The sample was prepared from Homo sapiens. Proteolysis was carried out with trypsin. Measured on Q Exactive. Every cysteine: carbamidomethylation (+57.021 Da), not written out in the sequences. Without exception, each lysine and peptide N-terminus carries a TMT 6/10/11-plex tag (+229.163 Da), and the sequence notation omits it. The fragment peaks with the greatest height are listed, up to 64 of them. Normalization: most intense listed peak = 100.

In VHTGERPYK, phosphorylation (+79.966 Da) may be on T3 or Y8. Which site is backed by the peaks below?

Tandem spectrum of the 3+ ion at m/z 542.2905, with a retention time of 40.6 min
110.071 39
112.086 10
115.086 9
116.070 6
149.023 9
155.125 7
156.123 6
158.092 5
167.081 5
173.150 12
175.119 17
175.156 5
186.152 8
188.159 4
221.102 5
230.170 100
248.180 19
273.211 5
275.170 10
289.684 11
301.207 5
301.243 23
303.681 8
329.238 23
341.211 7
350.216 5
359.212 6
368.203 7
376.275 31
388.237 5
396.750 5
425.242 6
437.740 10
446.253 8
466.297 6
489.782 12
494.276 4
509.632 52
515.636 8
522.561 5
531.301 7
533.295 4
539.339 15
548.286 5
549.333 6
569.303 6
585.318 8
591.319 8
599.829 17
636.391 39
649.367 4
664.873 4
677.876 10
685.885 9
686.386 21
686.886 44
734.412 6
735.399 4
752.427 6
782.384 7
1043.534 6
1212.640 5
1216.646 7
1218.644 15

Looking at y6++ at 489.782, y2 at 539.339 and y3 at 636.391, the match is with T3, not with Y8. Site assignment: T3 (VHT[Phospho]GERPYK).

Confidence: 0.99
Fragment annotation:
  110.071 immonium H
  112.086 immonium R-NH3
  230.170 intact tag
  275.170 b3-H3PO4++
  301.243 a1
  303.681 b4-H3PO4++
  329.238 b1
  368.203 b5-H3PO4++
  376.275 y1
  388.237 y4-NH3++
  396.750 y4++
  446.253 b6-H3PO4++
  466.297 b2
  489.782 y6++
  509.632 p-H3PO4+++
  531.301 y7-H3PO4++
  539.339 y2
  549.333 b3-H3PO4
  599.829 y8-H3PO4++
  636.391 y3
  735.399 b5-H3PO4